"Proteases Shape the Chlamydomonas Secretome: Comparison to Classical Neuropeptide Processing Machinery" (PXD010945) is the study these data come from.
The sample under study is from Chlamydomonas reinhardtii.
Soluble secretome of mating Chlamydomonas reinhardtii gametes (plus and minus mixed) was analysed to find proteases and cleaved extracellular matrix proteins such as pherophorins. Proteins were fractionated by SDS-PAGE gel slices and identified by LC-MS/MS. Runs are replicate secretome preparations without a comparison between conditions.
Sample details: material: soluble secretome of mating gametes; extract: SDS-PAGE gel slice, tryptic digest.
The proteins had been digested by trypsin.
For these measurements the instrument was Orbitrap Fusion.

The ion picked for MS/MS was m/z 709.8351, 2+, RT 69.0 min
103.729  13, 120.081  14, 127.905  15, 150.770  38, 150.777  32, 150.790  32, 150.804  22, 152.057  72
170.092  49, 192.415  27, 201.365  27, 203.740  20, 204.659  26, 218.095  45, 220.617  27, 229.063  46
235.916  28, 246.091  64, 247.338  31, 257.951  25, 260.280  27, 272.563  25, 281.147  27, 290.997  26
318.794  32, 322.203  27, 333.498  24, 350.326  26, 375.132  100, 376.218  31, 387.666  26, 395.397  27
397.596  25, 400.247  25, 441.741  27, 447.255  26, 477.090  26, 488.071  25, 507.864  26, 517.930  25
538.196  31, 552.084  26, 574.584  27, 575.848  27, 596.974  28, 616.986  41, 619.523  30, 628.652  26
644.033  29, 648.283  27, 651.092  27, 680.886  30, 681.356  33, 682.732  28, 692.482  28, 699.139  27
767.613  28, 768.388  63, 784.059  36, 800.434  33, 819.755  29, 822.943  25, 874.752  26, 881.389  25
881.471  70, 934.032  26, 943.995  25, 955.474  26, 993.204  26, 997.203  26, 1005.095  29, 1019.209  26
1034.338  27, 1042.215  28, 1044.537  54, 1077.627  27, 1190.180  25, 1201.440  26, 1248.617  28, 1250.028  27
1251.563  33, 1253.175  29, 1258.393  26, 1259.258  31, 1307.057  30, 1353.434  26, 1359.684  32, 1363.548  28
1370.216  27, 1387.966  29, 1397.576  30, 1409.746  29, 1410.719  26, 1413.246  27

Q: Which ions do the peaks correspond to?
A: y4 at 376.218, y5 +A at 447.255, y7 +YA at 681.356, y8 +S at 768.388, y9 +I at 881.471, y10 +Y at 1044.537, b2 +NM at 246.091, b3 +E at 375.132, b4 +Y at 538.196, b2-NH3 at 229.063, a2 at 218.095

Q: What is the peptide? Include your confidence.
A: NMEYISYAATAGK (secure, 99%)

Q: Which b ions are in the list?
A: b2, b3 and b4.

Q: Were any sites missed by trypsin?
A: No missed sites.